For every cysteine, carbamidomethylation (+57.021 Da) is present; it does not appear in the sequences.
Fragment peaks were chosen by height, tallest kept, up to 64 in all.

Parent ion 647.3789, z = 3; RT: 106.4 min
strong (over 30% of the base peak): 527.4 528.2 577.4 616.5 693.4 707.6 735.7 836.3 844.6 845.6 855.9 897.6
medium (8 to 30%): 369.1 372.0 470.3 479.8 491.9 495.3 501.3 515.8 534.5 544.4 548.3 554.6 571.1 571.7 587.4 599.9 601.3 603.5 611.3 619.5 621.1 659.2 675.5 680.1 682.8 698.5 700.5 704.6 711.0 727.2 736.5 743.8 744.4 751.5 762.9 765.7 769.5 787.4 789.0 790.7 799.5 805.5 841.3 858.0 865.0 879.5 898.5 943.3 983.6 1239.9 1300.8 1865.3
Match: [Formyl]-TTIEKPVWLGFLGPIIK, medium, 80%
Annotated peaks: y5 at 527.4, b12(2+) at 707.6, y8 at 844.6, y15(2+) at 855.9, b13(2+) at 735.7, b16(2+) at 897.6, b10(2+) at 577.4, b11 at 1300.8, y4 at 470.3, b5 at 601.3, b15(2+) at 841.3, y7 at 787.4, y14(2+) at 799.5, b8 at 983.6, b12-18(2+) or b6 at 698.5, y15(3+) at 571.1, y7-18 at 769.5, y9(2+) at 479.8

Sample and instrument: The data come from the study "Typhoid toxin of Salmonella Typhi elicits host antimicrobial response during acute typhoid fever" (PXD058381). Sample origin: Homo sapiens. The sample: material: blood plasma, immunodepleted of 14 abundant proteins. Digestion: trypsin. Note that the data were acquired on LTQ Orbitrap Elite with CID fragmentation. MS2 resolution: low (0.5 m/z tolerance).